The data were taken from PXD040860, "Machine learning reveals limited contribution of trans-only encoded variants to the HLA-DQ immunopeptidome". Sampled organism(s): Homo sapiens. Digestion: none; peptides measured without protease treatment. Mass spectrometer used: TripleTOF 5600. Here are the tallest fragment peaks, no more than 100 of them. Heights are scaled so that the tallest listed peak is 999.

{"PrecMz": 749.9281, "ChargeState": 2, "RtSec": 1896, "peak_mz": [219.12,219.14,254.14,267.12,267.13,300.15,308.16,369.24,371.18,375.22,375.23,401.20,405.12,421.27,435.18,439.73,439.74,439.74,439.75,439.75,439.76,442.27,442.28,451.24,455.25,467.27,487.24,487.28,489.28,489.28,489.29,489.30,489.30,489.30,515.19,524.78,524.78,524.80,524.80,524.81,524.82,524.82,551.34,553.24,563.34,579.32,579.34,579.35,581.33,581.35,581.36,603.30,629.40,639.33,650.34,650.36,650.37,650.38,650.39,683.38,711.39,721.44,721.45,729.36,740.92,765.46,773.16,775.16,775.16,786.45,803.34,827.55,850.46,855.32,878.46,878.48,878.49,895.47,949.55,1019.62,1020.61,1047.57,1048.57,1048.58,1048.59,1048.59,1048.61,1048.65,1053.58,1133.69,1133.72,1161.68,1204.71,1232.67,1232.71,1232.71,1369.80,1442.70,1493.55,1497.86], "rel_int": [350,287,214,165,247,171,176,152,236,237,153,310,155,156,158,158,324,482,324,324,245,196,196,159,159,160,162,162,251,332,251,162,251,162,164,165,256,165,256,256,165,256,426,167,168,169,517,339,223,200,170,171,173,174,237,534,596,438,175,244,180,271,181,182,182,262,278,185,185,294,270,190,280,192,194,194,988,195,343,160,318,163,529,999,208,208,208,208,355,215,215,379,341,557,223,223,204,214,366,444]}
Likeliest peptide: SRVVHAVEVALATF [almost certain, 99%]
Elemental formula: C68H111N19O19 | Monoisotopic mass: 1497.8304 Da | Precursor error: +7.5 ppm | Intensity explained: 20% | Cleavages seen: 9 of 13 | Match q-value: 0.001 | Organism: Bos taurus | Residues whose order the peaks leave open: S1-V4, T13-F14
Fragment annotation: 267.13 is y2+; 375.23 is b7++; 439.75 is b8++; 442.28 is b4+; 489.28 is b9++; 524.80 is b10++; 551.34 is a5+; 579.34 is b5+; 581.35 is b11++; 650.37 is b6+; 740.92 is precursor-H2O++; 878.48 is b8+; 1020.61 is a10+; 1048.59 is b10+; 1133.69 is a11+; 1161.68 is b11+; 1204.71 is a12+; 1232.71 is b12+